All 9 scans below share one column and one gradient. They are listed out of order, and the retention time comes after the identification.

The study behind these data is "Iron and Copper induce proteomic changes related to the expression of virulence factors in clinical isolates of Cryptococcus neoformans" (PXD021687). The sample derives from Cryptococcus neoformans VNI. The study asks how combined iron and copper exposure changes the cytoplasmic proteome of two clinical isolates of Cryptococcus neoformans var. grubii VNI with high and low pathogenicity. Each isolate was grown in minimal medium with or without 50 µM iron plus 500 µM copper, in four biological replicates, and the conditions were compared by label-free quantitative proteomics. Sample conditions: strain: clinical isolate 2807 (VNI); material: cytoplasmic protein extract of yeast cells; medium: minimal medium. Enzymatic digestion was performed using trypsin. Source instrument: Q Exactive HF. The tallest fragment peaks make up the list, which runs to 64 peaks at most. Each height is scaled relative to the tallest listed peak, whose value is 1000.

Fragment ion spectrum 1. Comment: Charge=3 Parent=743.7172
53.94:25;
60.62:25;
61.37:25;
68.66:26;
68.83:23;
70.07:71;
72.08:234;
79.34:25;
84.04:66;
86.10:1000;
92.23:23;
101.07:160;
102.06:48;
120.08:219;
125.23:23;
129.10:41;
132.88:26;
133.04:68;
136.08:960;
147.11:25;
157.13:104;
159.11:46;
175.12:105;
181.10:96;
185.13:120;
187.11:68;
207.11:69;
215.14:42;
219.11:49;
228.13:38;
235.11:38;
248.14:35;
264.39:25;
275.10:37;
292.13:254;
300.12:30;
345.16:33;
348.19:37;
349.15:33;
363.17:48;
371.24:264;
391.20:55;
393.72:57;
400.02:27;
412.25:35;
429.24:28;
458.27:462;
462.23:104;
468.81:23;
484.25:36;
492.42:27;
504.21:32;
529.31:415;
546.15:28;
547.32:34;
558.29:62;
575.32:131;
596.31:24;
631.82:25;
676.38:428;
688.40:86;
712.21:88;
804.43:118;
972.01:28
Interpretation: LAYNILTEC[+57.0215]LAYQFASPVR
Assignment confidence: very high
Peak annotations: P immonium = 70.07 | V immonium = 72.08 | E-18 immonium = 84.04 | L/I immonium = 86.10 | Q immonium = 101.07 | E immonium = 102.06 | F immonium = 120.08 | C(cam) immonium = 133.04 | Y immonium = 136.08 | a2 = 157.13 | y1 = 175.12 | b2 = 185.13 | int. AY-28 = 207.11 | int. LT = 215.14 | int. FA = 219.11 | int. NI = 228.13 | int. AY = 235.11 | int. YQ = 292.13 | int. C[+57.0215]LA = 345.16 | b3 = 348.19 | int. AYN = 349.15 | int. AYQ = 363.17 | y3 = 371.24 | int. YNI = 391.20 | y7-18^2 = 393.72 | y4 = 458.27 | b4 = 462.23 | y8^2 = 484.25 | int. LTEC[+57.0215] = 504.21 | y5 = 529.31 | a5 = 547.32 | b5-17 = 558.29 | b5 = 575.32 | y6 = 676.38 | b6 = 688.40 | y7 = 804.43
Eluted at 133.5 min

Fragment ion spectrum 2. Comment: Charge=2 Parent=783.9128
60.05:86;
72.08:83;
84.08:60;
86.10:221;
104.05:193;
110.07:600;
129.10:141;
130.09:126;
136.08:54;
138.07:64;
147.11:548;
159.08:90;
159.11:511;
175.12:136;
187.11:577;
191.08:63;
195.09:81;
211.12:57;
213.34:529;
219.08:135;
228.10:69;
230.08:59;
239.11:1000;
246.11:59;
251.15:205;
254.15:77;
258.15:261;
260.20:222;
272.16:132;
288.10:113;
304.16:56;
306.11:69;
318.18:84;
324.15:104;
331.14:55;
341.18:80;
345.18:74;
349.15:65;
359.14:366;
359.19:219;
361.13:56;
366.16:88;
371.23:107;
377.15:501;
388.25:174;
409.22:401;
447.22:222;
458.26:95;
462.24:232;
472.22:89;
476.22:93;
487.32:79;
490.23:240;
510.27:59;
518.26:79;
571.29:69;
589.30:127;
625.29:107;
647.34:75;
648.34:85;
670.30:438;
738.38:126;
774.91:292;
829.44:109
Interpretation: HTGITDIPLTANGEK
Assignment confidence: very high
Peak annotations: K-17 immonium = 84.08 | L/I immonium = 86.10 | H immonium = 110.07 | y1-18 = 129.10 | y1-17 = 130.09 | y1 = 147.11 | a2 = 211.12 | b2 = 239.11 | int. TGI-18 = 254.15 | y2-18 = 258.15 | int. TGI = 272.16 | b4 = 409.22 | y4 = 447.22 | b5 = 510.27 | y5 = 518.26 | y11-17^2 = 571.29 | b6 = 625.29 | b7 = 738.38 | parent-18^2 = 774.91 | y8 = 829.44
Eluted at 56.9 min

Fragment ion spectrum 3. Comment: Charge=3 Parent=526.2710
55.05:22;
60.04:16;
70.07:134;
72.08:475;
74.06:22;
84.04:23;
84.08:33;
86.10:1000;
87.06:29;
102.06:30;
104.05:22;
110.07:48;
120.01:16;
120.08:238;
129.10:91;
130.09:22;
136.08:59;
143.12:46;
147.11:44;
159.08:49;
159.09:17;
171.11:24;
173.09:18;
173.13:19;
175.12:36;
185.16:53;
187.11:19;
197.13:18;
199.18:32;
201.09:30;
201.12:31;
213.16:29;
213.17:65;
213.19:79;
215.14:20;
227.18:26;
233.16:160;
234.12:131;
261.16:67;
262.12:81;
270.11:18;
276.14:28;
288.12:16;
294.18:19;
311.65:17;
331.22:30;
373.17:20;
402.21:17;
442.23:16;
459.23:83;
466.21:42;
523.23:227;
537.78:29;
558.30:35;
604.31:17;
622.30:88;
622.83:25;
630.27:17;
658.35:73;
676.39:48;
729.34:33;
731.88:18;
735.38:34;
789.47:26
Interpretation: ASEINDVILVGGM[+15.9949]SR
Assignment confidence: very high
Peak annotations: S immonium = 60.04 | V immonium = 72.08 | E-18 immonium = 84.04 | L/I immonium = 86.10 | N immonium = 87.06 | E immonium = 102.06 | M immonium = 104.05 | b2 = 159.08 | y1 = 175.12 | int. VI-28 = 185.16 | int. IL-28 = 199.18 | int. VI = 213.16 | int. IL = 227.18 | y5^2 = 262.12 | b3-18 = 270.11 | b3 = 288.12 | y6^2 = 311.65 | y4-64 = 402.21 | int. INDV = 442.23 | y5-64 = 459.23 | y4 = 466.21 | y5 = 523.23 | y6-64 = 558.30 | y6 = 622.30 | b6 = 630.27 | b7 = 729.34 | y7 = 735.38
Eluted at 79.5 min

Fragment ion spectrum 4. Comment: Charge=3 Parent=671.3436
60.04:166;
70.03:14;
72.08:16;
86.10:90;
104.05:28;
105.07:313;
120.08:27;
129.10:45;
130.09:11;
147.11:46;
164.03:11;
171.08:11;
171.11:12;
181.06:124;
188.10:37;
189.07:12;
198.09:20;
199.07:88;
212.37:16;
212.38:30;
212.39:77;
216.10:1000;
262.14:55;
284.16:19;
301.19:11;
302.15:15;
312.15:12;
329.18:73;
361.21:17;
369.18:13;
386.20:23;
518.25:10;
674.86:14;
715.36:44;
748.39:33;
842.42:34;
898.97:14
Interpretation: SQIGMFSFTGLKPEQVDK
Assignment confidence: very high
Peak annotations: a1 = 60.04 | V immonium = 72.08 | L/I immonium = 86.10 | M immonium = 104.05 | F immonium = 120.08 | y1-18 = 129.10 | y1-17 = 130.09 | y1 = 147.11 | int. IG = 171.11 | a2 = 188.10 | int. GM = 189.07 | b2-18 = 198.09 | b2-17 = 199.07 | b2 = 216.10 | y2 = 262.14 | a3 = 301.19 | int. IGM = 302.15 | b3-17 = 312.15 | b3 = 329.18 | y3 = 361.21 | b4-17 = 369.18 | b4 = 386.20 | y12^2 = 674.86 | y6 = 715.36 | y13^2 = 748.39 | y15^2 = 842.42 | y16^2 = 898.97
Eluted at 93.9 min

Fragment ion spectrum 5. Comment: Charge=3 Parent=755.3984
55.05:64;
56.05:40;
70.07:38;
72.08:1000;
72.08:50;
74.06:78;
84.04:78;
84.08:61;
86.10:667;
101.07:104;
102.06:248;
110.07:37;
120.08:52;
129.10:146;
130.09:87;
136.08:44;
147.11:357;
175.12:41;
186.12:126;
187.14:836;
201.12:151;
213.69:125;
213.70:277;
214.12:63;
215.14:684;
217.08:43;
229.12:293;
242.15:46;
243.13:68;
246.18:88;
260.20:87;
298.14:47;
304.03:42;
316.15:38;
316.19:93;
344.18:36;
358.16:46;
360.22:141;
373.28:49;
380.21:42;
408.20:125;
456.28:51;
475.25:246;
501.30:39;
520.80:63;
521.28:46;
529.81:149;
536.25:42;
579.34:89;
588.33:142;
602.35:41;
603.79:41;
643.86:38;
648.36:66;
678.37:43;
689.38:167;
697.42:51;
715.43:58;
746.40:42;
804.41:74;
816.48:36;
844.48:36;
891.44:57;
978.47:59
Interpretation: TLTGKTITLEVESSDTIDNVK
Assignment confidence: very high
Peak annotations: V immonium = 72.08 | y1^2 = 74.06 | E-18 immonium = 84.04 | K-17 immonium = 84.08 | L/I immonium = 86.10 | E immonium = 102.06 | y1-18 = 129.10 | y1-17 = 130.09 | y1 = 147.11 | int. GK = 186.12 | a2 = 187.14 | int. EV-28 = 201.12 | int. NV = 214.12 | b2 = 215.14 | int. ES = 217.08 | int. EV = 229.12 | b5-18^2 = 242.15 | int. LE = 243.13 | y2 = 246.18 | int. VES-18 = 298.14 | int. VES = 316.15 | b3 = 316.19 | int. TLE = 344.18 | int. EVE = 358.16 | y3 = 360.22 | b9-18^2 = 456.28 | y4 = 475.25 | b5 = 501.30 | b10-18^2 = 520.80 | b10^2 = 529.81 | b11^2 = 579.34 | y5 = 588.33 | b6 = 602.35 | y11^2 = 603.79 | b12^2 = 643.86 | b13-18^2 = 678.37 | y6 = 689.38 | b7-18 = 697.42 | b7 = 715.43 | y7 = 804.41 | b8 = 816.48 | y8 = 891.44 | y9 = 978.47
Eluted at 79.1 min

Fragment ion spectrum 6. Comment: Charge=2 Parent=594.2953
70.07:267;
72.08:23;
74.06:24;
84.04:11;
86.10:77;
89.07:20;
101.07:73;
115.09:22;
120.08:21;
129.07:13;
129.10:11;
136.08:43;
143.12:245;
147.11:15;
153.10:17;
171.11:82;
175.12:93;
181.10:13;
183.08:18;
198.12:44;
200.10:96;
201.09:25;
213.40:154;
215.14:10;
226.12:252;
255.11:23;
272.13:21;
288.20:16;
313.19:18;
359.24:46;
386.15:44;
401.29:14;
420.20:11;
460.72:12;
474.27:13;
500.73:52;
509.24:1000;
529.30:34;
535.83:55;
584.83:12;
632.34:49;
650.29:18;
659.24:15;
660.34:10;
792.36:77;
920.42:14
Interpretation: GIPQC[+57.0215]GTDALR
Assignment confidence: very high
Peak annotations: P immonium = 70.07 | T immonium = 74.06 | Q-17 immonium = 84.04 | L/I immonium = 86.10 | Q immonium = 101.07 | a2 = 143.12 | b2-18 = 153.10 | b2 = 171.11 | y1 = 175.12 | int. PQ-28 = 198.12 | int. PQ = 226.12 | y2 = 288.20 | y3 = 359.24 | int. PQC[+57.0215] = 386.15 | y8^2 = 460.72 | y4 = 474.27 | y9-17^2 = 500.73 | y9^2 = 509.24 | y6 = 632.34 | int. PQC[+57.0215]GTD = 659.24 | y7 = 792.36 | y8 = 920.42
Eluted at 46.4 min

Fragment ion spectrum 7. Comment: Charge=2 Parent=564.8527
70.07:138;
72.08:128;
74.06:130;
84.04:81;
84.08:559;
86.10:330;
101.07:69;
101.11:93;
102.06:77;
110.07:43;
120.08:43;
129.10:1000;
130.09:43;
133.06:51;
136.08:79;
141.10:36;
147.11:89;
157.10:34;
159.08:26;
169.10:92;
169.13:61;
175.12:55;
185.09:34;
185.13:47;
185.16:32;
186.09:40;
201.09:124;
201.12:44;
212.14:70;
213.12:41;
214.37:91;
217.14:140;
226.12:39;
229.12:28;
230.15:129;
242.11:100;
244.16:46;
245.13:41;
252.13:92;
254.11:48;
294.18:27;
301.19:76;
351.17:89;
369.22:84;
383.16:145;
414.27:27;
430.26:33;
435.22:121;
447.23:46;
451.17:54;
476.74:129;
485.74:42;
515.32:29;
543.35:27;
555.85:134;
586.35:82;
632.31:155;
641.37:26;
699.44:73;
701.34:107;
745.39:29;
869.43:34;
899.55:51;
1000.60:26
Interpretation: KTSIIATIGPK
Assignment confidence: very high
Peak annotations: P immonium = 70.07 | T immonium = 74.06 | K-17 immonium = 84.08 | L/I immonium = 86.10 | a1 = 101.11 | y1-18 = 129.10 | y1-17 = 130.09 | y1 = 147.11 | b2-18 = 212.14 | b2-17 = 213.12 | b2 = 230.15 | y2 = 244.16 | y3 = 301.19 | y4 = 414.27 | b4 = 430.26 | y5 = 515.32 | b5 = 543.35 | parent-18^2 = 555.85 | y6 = 586.35 | y7 = 699.44 | y9 = 899.55 | y10 = 1000.60
Eluted at 44.4 min

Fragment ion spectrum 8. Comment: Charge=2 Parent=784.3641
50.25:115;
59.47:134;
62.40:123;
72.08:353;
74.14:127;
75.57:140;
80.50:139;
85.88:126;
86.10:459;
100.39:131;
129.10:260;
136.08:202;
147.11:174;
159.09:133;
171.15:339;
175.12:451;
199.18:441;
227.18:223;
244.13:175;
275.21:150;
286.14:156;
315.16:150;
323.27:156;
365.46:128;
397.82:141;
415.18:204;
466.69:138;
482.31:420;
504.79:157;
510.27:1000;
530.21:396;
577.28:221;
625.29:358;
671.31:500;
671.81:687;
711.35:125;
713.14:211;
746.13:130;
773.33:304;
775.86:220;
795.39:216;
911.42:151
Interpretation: LGDEDKDGIDTAYR
Assignment confidence: very high
Peak annotations: L/I immonium = 86.10 | Y immonium = 136.08 | y1 = 175.12 | b3 = 286.14 | b4 = 415.18 | y4 = 510.27 | b5 = 530.21 | y10^2 = 577.28 | y5 = 625.29 | b7 = 773.33 | parent-17^2 = 775.86 | y7 = 795.39
Eluted at 44.0 min

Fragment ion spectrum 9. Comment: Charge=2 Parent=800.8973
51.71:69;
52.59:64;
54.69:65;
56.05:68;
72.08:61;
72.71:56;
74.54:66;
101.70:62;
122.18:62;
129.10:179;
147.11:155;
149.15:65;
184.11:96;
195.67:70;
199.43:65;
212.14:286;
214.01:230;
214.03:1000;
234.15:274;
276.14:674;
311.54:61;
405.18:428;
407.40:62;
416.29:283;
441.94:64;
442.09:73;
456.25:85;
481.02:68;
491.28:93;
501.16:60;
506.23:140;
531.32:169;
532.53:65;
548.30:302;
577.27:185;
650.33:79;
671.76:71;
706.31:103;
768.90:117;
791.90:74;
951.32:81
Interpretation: M[+15.9949]KETAEAYLGGTVSK
Assignment confidence: very high
Peak annotations: V immonium = 72.08 | y1-18 = 129.10 | y1 = 147.11 | b2-64 = 212.14 | y2 = 234.15 | b2 = 276.14 | b3 = 405.18 | y5 = 491.28 | b4 = 506.23 | y6 = 548.30 | b5 = 577.27 | b6 = 706.31 | parent-64^2 = 768.90 | parent-18^2 = 791.90
Eluted at 43.4 min